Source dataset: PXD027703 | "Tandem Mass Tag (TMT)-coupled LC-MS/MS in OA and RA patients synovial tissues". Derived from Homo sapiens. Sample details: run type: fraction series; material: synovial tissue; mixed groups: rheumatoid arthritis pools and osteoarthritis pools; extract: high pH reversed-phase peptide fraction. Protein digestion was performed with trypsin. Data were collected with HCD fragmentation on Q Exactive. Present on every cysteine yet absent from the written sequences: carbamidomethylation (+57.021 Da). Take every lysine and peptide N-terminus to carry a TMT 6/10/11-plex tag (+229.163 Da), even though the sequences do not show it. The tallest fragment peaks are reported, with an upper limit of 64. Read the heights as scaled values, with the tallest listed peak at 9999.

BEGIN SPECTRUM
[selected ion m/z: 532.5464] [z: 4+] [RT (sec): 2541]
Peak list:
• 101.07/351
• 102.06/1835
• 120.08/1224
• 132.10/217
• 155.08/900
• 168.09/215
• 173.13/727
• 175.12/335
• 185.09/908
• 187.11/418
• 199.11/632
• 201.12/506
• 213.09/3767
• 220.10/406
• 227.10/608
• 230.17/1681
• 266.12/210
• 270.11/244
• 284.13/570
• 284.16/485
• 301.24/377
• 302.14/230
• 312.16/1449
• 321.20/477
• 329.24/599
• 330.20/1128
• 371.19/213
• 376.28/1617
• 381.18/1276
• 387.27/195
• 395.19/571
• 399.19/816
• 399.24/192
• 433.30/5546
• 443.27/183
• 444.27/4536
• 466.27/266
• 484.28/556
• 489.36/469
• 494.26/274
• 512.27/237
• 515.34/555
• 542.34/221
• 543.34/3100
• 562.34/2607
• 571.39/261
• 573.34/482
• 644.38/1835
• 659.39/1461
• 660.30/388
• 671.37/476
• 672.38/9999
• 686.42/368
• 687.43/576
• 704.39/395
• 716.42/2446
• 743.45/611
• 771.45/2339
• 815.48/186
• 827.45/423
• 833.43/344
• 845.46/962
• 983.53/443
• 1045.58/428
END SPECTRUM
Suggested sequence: VDVEVPDVSLEGPEGK, confident, 99%
Theoretical neutral mass: 2126.1513 Da
Precursor mass error: +2.5 ppm
Cleavages seen: 13 of 15
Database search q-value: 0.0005
From protein: Neuroblast differentiation-associated protein AHNAK (AHNAK, Q09666)
Residues whose order the peaks leave open: P6-D7, S9-L10
Fragment matches:
102.06 → immonium E
155.08 → internal GP
173.13 → internal SL-CO
185.09 → internal PD-CO
187.11 → internal VS
199.11 → internal PE-CO
201.12 → internal SL
213.09 → internal PD
227.10 → internal PE
230.17 → tag ion
266.12 → internal EGP-H2O
284.13 → internal EGP
301.24 → a1
302.14 → internal DVS
312.16 → internal VPD
321.20 → y4-H2O^2
329.24 → b1
330.20 → y4^2
376.28 → y1
399.19 → internal PDVS
433.30 → y2
444.27 → b2
512.27 → internal PDVSL
515.34 → a3
543.34 → b3
562.34 → y3
644.38 → a4
659.39 → y4
672.38 → b4
716.42 → y5
743.45 → a5
771.45 → b5
827.45 → y6-H2O
845.46 → y6
983.53 → b7
1045.58 → y8